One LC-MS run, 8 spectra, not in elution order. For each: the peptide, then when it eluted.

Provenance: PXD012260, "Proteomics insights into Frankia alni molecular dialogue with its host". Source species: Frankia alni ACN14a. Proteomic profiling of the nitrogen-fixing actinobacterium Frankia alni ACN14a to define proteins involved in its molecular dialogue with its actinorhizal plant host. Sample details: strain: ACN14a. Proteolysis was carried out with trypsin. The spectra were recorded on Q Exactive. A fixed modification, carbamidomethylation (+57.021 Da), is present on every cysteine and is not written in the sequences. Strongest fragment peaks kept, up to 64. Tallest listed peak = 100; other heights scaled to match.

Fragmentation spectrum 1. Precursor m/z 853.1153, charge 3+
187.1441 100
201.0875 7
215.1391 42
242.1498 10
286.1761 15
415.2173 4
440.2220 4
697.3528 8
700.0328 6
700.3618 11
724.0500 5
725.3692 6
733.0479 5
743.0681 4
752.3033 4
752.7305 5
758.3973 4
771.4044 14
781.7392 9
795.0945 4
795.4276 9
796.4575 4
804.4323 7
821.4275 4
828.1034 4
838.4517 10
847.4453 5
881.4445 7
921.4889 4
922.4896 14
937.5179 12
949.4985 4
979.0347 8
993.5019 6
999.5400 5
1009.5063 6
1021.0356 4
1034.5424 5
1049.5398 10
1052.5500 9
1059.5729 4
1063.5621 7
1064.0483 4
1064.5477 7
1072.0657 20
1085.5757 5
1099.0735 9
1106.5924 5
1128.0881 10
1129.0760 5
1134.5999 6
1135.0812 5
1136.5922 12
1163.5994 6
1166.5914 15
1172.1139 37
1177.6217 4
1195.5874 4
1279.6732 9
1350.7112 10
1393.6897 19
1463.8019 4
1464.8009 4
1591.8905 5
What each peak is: y5 at 440.2220, y7 +RE at 725.3692, y8 +L at 838.4517, y9 +V at 937.5179, y10 +D at 1052.5500, y11 +N at 1166.5914, y12 +L at 1279.6732, y13 +A at 1350.7112, y14 +L at 1463.8019, y15 +K at 1591.8905, y15²⁺ at 796.4575, y17²⁺ +HD at 922.4896, y18²⁺ +I at 979.0347, y20²⁺ +GE at 1072.0657, y21²⁺ +E at 1136.5922, y22²⁺ +A at 1172.1139, y22³⁺ at 781.7392, b2 +TL at 215.1391, b3 +A at 286.1761, b4 +E at 415.2173, b19²⁺ at 1059.5729, b20²⁺ +H at 1128.0881, y8-NH3 at 821.4275, y10-H2O at 1034.5424, y20-NH3²⁺ at 1063.5621, y22-NH3²⁺ at 1163.5994, a2 at 187.1441, precursor-NH3³⁺ at 847.4453, internal AE at 201.0875, y14+i at 1464.8009
What it could be:
1) TLAEGEIHDKLALNDVLREHGVAG [99%]
RT (min): 44.2

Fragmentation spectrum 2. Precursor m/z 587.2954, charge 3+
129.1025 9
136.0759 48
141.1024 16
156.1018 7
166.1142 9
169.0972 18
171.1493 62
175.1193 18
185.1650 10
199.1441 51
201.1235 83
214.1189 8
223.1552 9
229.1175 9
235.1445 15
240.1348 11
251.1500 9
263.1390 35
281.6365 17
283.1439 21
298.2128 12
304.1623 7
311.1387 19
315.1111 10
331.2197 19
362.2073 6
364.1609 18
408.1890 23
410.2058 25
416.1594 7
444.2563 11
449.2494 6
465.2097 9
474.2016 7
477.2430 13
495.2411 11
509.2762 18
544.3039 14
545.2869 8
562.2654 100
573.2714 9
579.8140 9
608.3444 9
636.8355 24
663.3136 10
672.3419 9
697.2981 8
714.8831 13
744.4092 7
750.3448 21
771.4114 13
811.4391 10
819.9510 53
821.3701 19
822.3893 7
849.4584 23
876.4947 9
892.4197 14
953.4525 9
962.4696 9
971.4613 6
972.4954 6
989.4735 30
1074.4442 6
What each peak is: y3 +CTK at 408.1890, y4 +G at 465.2097, y5 +P at 562.2654, y5²⁺ at 281.6365, y6 +T at 663.3136, y7 +S at 750.3448, y9 +AA at 892.4197, y10 +P at 989.4735, y10²⁺ at 495.2411, b2 +VV at 199.1441, b3 +V at 298.2128, b5 +YF at 608.3444, b6 +Y at 771.4114, y1-H2O at 129.1025, y10-H2O at 971.4613, y15-NH3²⁺ at 822.3893, a2 at 171.1493, internal PA-CO at 141.1024, internal PA at 169.0972, internal VY-CO at 235.1445, internal PAA at 240.1348, internal VY at 263.1390, internal YF-CO at 283.1439, internal YF at 311.1387, internal PGC at 315.1111, internal VVY at 362.2073, internal VYF at 410.2058, internal TPGC at 416.1594, internal YFY at 474.2016, internal VVYF at 509.2762, internal VYFY at 573.2714, imm(Y) at 136.0759
What it could be:
1) VVVYFYPAASTPGCTK [99%]
RT (min): 49.3

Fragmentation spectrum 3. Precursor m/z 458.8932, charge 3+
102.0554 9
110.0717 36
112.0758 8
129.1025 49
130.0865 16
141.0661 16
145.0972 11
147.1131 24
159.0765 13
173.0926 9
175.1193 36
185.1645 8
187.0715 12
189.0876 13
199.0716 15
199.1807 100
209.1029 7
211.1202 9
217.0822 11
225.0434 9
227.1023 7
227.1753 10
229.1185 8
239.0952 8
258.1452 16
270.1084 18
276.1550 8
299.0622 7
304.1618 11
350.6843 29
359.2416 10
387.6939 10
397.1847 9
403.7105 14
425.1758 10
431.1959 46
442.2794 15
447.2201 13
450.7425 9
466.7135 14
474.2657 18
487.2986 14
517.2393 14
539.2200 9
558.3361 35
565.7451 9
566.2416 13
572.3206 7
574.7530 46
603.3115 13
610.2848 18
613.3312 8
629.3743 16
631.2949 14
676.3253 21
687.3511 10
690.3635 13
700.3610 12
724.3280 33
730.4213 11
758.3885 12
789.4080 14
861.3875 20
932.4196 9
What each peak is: y1 +K at 147.1131, y2 +E at 276.1550, y4 +GN at 447.2201, y5 +Y at 610.2848, y6 +N at 724.3280, y7 +H at 861.3875, y7²⁺ at 431.1959, y8 +A at 932.4196, y8²⁺ at 466.7135, y9²⁺ +T at 517.2393, y10²⁺ +D at 574.7530, y11²⁺ +I at 631.2949, b2 +LI at 227.1753, y1-H2O at 129.1025, y1-NH3 at 130.0865, y2-H2O at 258.1452, y10-H2O²⁺ at 565.7451, y10-NH3²⁺ at 566.2416, a2 at 199.1807, internal TA-CO at 145.0972, internal TA at 173.0926, internal DT-CO at 189.0876, internal DT-H2O at 199.0716, internal AH at 209.1029, internal DT at 217.0822, internal ID at 229.1185, internal DTAH at 425.1758, imm(E) at 102.0554, imm(H) at 110.0717
What it could be:
1) LIDTAHNYGNEK [99%]
RT (min): 17.8

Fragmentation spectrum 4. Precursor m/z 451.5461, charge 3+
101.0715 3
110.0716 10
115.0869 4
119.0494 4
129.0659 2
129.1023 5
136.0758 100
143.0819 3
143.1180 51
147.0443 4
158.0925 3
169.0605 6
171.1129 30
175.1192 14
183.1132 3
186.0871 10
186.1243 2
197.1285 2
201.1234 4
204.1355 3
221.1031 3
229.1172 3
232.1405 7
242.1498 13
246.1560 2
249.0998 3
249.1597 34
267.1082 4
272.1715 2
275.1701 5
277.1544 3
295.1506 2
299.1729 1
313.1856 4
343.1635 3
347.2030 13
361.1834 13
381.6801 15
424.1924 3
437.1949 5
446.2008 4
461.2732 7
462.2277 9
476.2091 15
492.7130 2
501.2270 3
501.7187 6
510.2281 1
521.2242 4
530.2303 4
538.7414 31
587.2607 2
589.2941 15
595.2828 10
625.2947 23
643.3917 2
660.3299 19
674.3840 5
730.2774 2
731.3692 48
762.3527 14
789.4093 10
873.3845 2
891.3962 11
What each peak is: y1 +R at 175.1192, y2 +A at 246.1560, y3 +T at 347.2030, y5 +YD at 625.2947, y6 +H at 762.3527, y6²⁺ at 381.6801, y8²⁺ +QE at 510.2281, y9²⁺ +G at 538.7414, y10²⁺ +L at 595.2828, b2 +YL at 277.1544, b7 at 891.3962, b7²⁺ at 446.2008, y1-NH3 at 158.0925, y8-H2O²⁺ at 501.2270, y8-NH3²⁺ at 501.7187, y9-NH3²⁺ at 530.2303, b7-H2O at 873.3845, b7-H2O²⁺ at 437.1949, a2 at 249.1597, internal LG-CO at 143.1180, internal LG at 171.1129, internal GQ at 186.0871, internal EH-H2O at 249.0998, internal EH at 267.1082, internal LGQ at 299.1729, imm(Q) at 101.0715, imm(H) at 110.0716, imm(Y) at 136.0758
What it could be:
1) YLGQEHYDTAR [99%]
RT (min): 20.0

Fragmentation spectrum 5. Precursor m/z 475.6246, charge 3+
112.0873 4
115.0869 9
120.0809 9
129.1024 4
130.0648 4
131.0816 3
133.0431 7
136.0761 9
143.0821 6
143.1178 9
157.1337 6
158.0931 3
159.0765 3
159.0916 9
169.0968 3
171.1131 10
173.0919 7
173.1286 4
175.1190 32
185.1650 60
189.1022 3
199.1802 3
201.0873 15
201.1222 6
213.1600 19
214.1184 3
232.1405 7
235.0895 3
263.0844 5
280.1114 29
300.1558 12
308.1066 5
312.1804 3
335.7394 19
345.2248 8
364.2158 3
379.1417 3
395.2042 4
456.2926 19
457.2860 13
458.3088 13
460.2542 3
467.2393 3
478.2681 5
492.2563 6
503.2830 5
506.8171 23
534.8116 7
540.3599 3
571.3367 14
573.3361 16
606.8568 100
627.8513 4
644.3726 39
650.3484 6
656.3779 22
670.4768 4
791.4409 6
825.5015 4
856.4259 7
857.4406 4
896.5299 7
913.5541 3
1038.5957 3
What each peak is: y1 +R at 175.1190, y5 at 670.4768, y5²⁺ at 335.7394, y8 +AGD at 913.5541, y8²⁺ at 457.2860, y9²⁺ +V at 506.8171, y10²⁺ +E at 571.3367, y11²⁺ +A at 606.8568, b2 +LV at 213.1600, y1-NH3 at 158.0931, y4-NH3 at 540.3599, y7-NH3 at 825.5015, y8-NH3 at 896.5299, a2 at 185.1650, internal VA-CO at 143.1178, internal VA at 171.1131, internal AE-CO at 173.0919, internal AE at 201.0873, internal VAE at 300.1558, imm(R-NH3) at 112.0873
What it could be:
1) LVAEVAGDILLRR [99%]
RT (min): 49.5

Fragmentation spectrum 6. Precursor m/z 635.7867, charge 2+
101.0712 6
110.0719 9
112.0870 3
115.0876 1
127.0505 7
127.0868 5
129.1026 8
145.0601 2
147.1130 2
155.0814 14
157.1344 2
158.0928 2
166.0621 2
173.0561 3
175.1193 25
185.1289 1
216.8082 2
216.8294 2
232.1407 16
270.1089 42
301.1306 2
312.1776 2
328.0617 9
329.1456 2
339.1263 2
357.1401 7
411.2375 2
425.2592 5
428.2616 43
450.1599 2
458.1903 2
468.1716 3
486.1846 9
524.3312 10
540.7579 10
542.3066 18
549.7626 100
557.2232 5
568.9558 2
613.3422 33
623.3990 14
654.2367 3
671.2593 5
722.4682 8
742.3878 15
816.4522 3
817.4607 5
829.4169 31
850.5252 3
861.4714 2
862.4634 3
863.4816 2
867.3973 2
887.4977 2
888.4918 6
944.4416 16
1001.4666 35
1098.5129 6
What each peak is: y1 +R at 175.1193, y2 +G at 232.1407, y4 +PV at 428.2616, y5 +N at 542.3066, y6 +A at 613.3422, y7 +E at 742.3878, y8 +S at 829.4169, y9 +D at 944.4416, y10 +G at 1001.4666, y11 +P at 1098.5129, y11²⁺ at 549.7626, b2 +GD at 173.0561, b3 +P at 270.1089, y1-NH3 at 158.0928, y4-NH3 at 411.2375, y11-H2O²⁺ at 540.7579, a2 at 145.0601, internal PG-CO at 127.0868, internal PG at 155.0814, internal PGDS at 357.1401, internal PGDSE at 486.1846, internal PGDSEA at 557.2232, imm(R-NH3) at 112.0870
What it could be:
1) GDPGDSEANPVGR [99%]
RT (min): 18.6

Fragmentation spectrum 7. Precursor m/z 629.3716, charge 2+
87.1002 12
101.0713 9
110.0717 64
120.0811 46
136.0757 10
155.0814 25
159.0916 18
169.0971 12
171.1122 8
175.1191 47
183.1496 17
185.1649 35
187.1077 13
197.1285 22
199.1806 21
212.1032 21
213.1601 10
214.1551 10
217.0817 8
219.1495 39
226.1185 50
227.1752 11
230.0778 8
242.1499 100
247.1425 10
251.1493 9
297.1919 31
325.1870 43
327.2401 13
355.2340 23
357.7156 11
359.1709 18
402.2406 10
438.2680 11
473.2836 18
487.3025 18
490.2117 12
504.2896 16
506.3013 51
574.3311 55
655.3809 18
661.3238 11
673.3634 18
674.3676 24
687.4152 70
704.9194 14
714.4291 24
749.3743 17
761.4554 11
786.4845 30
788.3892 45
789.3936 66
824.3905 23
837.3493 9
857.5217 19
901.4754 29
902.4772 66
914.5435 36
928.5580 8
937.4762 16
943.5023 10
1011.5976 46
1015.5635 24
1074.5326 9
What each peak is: y1 +R at 175.1191, y5 at 473.2836, y6 +T at 574.3311, y7 +L at 687.4152, y8 +V at 786.4845, y9 +A at 857.5217, y10 +G at 914.5435, y11 +P at 1011.5976, y11²⁺ at 506.3013, b2 +VF at 247.1425, a2 at 219.1495, internal PGA at 226.1185, internal PGAV at 325.1870, internal PGAVL at 438.2680, imm(F) at 120.0811
What it could be:
1) VFPGAVLTAGAVR [99%]
RT (min): 49.5

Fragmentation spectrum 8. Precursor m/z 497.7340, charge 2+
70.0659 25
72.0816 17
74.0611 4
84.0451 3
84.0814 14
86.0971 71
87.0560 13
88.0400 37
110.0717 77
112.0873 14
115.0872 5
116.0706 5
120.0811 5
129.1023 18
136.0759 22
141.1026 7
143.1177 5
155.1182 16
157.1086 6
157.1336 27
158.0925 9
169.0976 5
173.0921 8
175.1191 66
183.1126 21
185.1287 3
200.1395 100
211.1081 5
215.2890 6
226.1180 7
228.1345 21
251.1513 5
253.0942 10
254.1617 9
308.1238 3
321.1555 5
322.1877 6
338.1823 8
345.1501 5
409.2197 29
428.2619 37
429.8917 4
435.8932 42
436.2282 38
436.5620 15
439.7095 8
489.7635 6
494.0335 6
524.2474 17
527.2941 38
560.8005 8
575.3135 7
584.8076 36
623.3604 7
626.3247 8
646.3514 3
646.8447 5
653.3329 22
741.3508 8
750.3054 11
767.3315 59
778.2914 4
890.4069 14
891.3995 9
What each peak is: y1 +R at 175.1191, y2 +Y at 338.1823, y3 +A at 409.2197, y4 +D at 524.2474, y6 +NE at 767.3315, b2 +NL at 228.1345, y1-H2O at 157.1086, y1-NH3 at 158.0925, y2-NH3 at 321.1555, y6-NH3 at 750.3054, b2-NH3 at 211.1081, a1 at 87.0560, a2 at 200.1395, imm(E-H2O) at 84.0451, imm(L/I) at 86.0971, imm(D) at 88.0400, imm(R-NH3) at 112.0873, imm(Y) at 136.0759
What it could be:
1) NLNEDAYR [99%]
RT (min): 20.4